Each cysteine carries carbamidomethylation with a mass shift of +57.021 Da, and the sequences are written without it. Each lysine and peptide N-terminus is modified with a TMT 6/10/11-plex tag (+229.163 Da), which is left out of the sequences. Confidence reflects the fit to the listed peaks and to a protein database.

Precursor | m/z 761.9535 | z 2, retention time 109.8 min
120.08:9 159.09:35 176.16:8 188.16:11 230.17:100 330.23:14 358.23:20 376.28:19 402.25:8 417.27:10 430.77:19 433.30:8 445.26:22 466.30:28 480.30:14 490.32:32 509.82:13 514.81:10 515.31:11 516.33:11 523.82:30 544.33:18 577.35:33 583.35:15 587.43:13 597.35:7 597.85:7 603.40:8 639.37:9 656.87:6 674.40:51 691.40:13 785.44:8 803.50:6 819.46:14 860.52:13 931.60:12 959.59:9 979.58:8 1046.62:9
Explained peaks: y1 +K 376.28, y2 +N 490.32, y3 +L 603.40, y6 +FQT 979.58, b1 +Q 358.23, b2 +S 445.26, b3 +V 544.33, b4 +F 691.40, b5 +Q 819.46, a1 330.23, a2 417.27, a3 516.33, imm F 120.08, tag ion 230.17
ID: QSVFQTLNK - confident
Elemental formula: C63[13C]8H117N15[15N]2O19; Calculated monoisotopic mass: 1521.8921 Da; Precursor mass error: +0.2 ppm; Intensity explained: 43%; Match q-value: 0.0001; Measured neutral mass: 1521.892 Da; Residues whose order the peaks leave open: none
Looks chimeric with: KSEGVSFTWQPSGGK, 3+, precursor 761.43. Ions: y2 433.30, y4 577.35, y5 674.40, b3 803.50, b4 860.52, b5 959.59, b6 1046.62

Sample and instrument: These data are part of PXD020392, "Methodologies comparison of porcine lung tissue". Sample: Sus scrofa domesticus. The sample: material: lung tissue; tmt mix: control and hydrogen sulfide inhalation lung samples; fraction: fraction 4. Digestion protease: trypsin. MS/MS on Orbitrap Fusion Lumos, fragmentation by HCD.